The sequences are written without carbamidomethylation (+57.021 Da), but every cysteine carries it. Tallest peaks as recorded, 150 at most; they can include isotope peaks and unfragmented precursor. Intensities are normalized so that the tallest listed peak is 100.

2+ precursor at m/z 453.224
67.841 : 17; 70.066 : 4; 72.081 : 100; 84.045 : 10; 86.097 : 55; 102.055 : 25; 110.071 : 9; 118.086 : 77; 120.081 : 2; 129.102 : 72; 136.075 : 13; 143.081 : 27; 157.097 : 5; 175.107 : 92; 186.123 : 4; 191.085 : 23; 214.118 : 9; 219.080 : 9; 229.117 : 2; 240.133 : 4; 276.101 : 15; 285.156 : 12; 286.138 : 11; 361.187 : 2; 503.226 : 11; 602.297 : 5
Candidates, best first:
#1 SMGLNVEGV [99%]
Intensity explained: 76% | Cleavages seen: 6 of 8 | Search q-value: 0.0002 | Observed mass: 904.433 Da | Order not fixed by the main ion series: S1-M2, L4-N5
Assigned peaks:
72.08  imm(V)
84.05  imm(E-H2O)
86.10  imm(L/I)
102.06  imm(E)
118.09  y1
157.10  y2-H2O
175.11  y2
186.12  NV-CO internal
191.09  a2
214.12  NV internal
219.08  b2
229.12  VE internal
276.10  b3
285.16  GLN internal
286.14  y3-H2O
503.23  b5
602.30  b6

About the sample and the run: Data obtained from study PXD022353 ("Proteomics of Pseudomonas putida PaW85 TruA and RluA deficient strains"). The sample under study is from Pseudomonas putida KT2440. The sample: strain: PaW85 (KT2440 isogenic); material: whole cells; genotype: wild type; medium: M9 glucose + casamino acids; time: mid-log phase. Enzyme: trypsin. The data come from LTQ Orbitrap XL.